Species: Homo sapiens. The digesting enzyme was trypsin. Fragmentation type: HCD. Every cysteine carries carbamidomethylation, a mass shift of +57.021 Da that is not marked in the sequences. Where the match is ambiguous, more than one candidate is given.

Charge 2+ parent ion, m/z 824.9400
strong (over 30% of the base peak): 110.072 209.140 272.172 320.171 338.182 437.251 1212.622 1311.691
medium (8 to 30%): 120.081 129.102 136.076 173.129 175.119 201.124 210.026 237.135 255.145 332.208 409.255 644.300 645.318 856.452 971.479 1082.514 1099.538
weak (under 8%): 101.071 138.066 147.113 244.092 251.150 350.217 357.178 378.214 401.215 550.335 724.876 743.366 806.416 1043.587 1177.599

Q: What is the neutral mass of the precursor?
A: 1647.865 Da [(m/z − 1.00728) × 2].

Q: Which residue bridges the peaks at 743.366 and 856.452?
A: Measured gap 113.086 versus residue mass 113.084: a match to leucine or isoleucine (L/I).

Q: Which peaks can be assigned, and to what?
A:
m/z 101.071: Imm-Q
m/z 110.072: Imm-H
m/z 173.129: a2
m/z 175.119: y1
m/z 201.124: b2
m/z 209.140: HV-28 internal
m/z 237.135: HV internal
m/z 244.092: QD internal
m/z 251.150: IH internal
m/z 255.145: y2-17
m/z 272.172: y2
m/z 320.171: b3-18
m/z 338.182: b3
m/z 350.217: IHV internal
m/z 357.178: IQD internal
m/z 401.215: y3
m/z 409.255: a4
m/z 437.251: b4
m/z 550.335: b5
m/z 644.300: y5
m/z 724.876: y12^2
m/z 743.366: y6
m/z 856.452: y7
m/z 971.479: y8
m/z 1082.514: y9-17
m/z 1099.538: y9
m/z 1212.622: y10
m/z 1311.691: y11

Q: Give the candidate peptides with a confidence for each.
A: SIHVIQDLVNEEPR (confidence 0.99)

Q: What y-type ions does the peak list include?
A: y1, y2, y3, y5, y6, y7, y8, y9, y10, y11 and y12.

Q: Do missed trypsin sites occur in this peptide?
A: Zero missed sites.

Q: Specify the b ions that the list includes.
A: b2, b3, b4 and b5.

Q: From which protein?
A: Leucine-rich repeat-containing protein 51 (LRRC51, Q96E66), residues 22 to 35.